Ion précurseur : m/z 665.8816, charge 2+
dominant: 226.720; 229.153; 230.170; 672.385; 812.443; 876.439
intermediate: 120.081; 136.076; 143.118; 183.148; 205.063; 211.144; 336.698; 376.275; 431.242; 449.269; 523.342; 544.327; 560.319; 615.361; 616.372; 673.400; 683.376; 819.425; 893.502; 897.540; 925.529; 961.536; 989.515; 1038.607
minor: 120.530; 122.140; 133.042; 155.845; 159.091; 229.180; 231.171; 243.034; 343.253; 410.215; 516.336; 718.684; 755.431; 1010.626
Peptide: (tmt)-SNLAGM(ox)GIIPL
Estimated probability: 0.99
Also possible: none
Mods: a TMT 6/10/11-plex tag on the N-terminus and oxidation on M6 | Elemental formula: C56[13C]4H104N13[15N]O17S | Calculated mass: 1329.7529 Da | Error: -3.2 ppm | Share of listed intensity explained: 57% | Backbone bonds with an ion: 8 of 10 | Neutral mass: 1329.749 Da | Peptide ends: one end was not made by the enzyme | Order taken from the database: S1-N2, P10-L11
Explained peaks: y2 at 229.153, b2 at 431.242, b3 at 544.327, b4 at 615.361, b5 at 672.385, b6 at 819.425, b7 at 876.439, b8 at 989.515, y2-H2O at 211.144, b6-CH4SO at 755.431, b7-CH4SO at 812.443, b8-CH4SO at 925.529, b9-CH4SO at 1038.607, a3 at 516.336, a8 at 961.536, whole tag at 230.170, whole tag iso1 at 231.171, b4 iso1 at 616.372, b5 iso1 at 673.400

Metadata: The material is from Arabidopsis thaliana. Digestion protease: trypsin. Which instrument and fragmentation? Q Exactive and HCD.